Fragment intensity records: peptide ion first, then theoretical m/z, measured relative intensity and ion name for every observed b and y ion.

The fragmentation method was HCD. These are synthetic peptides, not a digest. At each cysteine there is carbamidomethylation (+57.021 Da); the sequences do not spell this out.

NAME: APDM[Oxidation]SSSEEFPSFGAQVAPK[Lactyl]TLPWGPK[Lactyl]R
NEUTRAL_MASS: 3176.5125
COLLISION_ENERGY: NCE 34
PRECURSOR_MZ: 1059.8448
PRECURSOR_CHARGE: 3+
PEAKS
(169.097 : 9) b2
(175.119 : 35) y1
(284.124 : 6) b3
(472.288 : 9) y3
(529.309 : 18) y4
(662.375 : 11) y10++
(812.441 : 73) y6
(925.525 : 15) y7
(950.341 : 17) b9
(1026.573 : 25) y8
(1097.409 : 37) b10
(1323.742 : 100) y10
(1394.779 : 49) y11
$$$$

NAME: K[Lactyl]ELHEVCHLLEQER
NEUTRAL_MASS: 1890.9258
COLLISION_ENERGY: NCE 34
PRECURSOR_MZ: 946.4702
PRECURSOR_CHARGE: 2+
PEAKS
(175.119 : 100) y1
(304.162 : 22) y2
(330.166 : 28) b2
(443.250 : 20) b3
(580.309 : 16) b4
(709.352 : 23) b5
(787.431 : 16) y6
(808.420 : 19) b6
$$$$

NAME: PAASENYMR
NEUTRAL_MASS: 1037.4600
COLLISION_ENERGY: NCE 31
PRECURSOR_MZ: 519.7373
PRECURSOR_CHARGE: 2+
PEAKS
(169.097 : 75) b2
(175.119 : 17) y1
(240.134 : 32) b3
(306.159 : 3) y2
(327.166 : 3) b4
(435.692 : 1) y7++
(469.223 : 6) y3
(570.252 : 2) b6
(583.266 : 20) y4
(712.308 : 15) y5
(733.315 : 1) b7
(799.340 : 40) y6
(870.377 : 100) y7
(941.415 : 96) y8
$$$$

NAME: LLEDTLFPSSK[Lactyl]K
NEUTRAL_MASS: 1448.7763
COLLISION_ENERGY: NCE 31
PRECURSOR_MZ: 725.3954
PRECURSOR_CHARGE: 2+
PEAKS
(147.113 : 19) y1
(227.175 : 49) b2
(347.229 : 11) y2
(356.218 : 6) b3
(383.211 : 4) y6++
(434.261 : 17) y3
(471.245 : 14) b4
(521.293 : 11) y4
(547.790 : 1) y9++
(572.293 : 9) b5
(612.311 : 6) y10++
(618.346 : 100) y5
(685.377 : 3) b6
(765.414 : 36) y6
(832.445 : 3) b7
(878.498 : 18) y7
(979.546 : 9) y8
(1016.530 : 3) b9
(1094.573 : 16) y9
(1223.615 : 27) y10
(1336.699 : 2) y11
$$$$

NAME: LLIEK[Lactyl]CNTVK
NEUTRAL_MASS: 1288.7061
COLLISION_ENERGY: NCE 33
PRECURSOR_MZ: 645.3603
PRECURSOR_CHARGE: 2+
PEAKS
(147.113 : 18) y1
(227.175 : 100) b2
(246.181 : 7) y2
(340.259 : 6) b3
(347.229 : 9) y3
(461.272 : 17) y4
(469.302 : 1) b4
(669.418 : 1) b5
$$$$

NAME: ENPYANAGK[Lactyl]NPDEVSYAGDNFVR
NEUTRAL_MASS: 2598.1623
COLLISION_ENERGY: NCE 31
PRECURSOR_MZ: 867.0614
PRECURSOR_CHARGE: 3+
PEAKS
(175.119 : 41) y1
(244.093 : 42) b2
(274.187 : 8) y2
(341.146 : 9) b3
(389.696 : 13) y7++
(421.256 : 17) y3
(504.209 : 19) b4
(535.299 : 40) y4
(566.257 : 5) b10++
(575.246 : 7) b5
(650.326 : 28) y5
(686.312 : 1) y12++
(689.289 : 8) b6
(707.347 : 100) y6
(760.326 : 15) b7
(778.384 : 82) y7
(786.352 : 3) b14++
(791.860 : 5) y14++
(829.868 : 8) b15++
(941.448 : 30) y8
(1017.464 : 20) b9
(1028.480 : 95) y9
(1127.548 : 23) y10
(1131.506 : 6) b10
(1256.591 : 13) y11
(1371.618 : 9) y12
(1468.670 : 33) y13
(1472.629 : 3) b13
(1821.793 : 2) b16
$$$$

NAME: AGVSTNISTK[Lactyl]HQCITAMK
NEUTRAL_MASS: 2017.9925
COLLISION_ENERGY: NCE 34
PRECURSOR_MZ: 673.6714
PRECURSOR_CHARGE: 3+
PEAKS
(129.066 : 14) b2
(147.113 : 100) y1
(228.134 : 51) b3
(278.153 : 34) y2
(315.166 : 27) b4
(349.190 : 24) y3
(416.214 : 7) b5
(450.238 : 29) y4
(516.272 : 12) b10++
(563.322 : 8) y5
(643.341 : 15) b7
(835.912 : 8) b15++
(851.411 : 6) y7
$$$$

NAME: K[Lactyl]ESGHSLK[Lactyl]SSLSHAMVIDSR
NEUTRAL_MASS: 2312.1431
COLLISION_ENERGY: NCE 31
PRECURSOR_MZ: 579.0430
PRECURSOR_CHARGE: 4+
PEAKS
(175.119 : 14) y1
(209.103 : 2) b3++
(262.151 : 100) y2
(271.136 : 1) b7+++
(295.169 : 2) y5++
(306.143 : 8) b5++
(330.166 : 15) b2
(339.171 : 1) y9+++
(349.659 : 13) b6++
(377.178 : 8) y3
(417.198 : 2) b3
(464.737 : 3) y8++
(490.262 : 18) y4
(501.593 : 1) y13+++
(506.259 : 13) b8++
(508.253 : 13) y9++
(508.255 : 13) b13+++
(531.934 : 6) b14+++
(549.775 : 6) b9++
(564.795 : 2) y10++
(568.298 : 1) y15+++
(575.614 : 4) b15+++
(589.330 : 18) y5
(593.291 : 6) b10++
(608.311 : 5) y11++
(608.637 : 1) b16+++
(611.278 : 4) b5
(613.984 : 1) y16+++
(632.991 : 4) y17+++
(646.331 : 2) b17+++
(651.827 : 20) y12++
(662.002 : 13) y18+++
(684.674 : 2) b18+++
(693.349 : 12) b12++
(698.310 : 8) b6
(705.016 : 4) y19+++
(720.371 : 32) y6
(751.885 : 10) y13++
(761.878 : 4) b13++
(791.408 : 33) y7
(797.397 : 7) b14++
(808.427 : 3) y14++
(811.394 : 6) b7
(851.943 : 3) y15++
(862.917 : 2) b15++
(912.451 : 3) b16++
(928.467 : 3) y8
(968.993 : 2) b17++
(1011.511 : 1) b8
(1015.499 : 5) y9
(1026.507 : 1) b18++
(1098.543 : 1) b9
(1185.575 : 1) b10
(1215.615 : 1) y11
(1302.647 : 1) y12
$$$$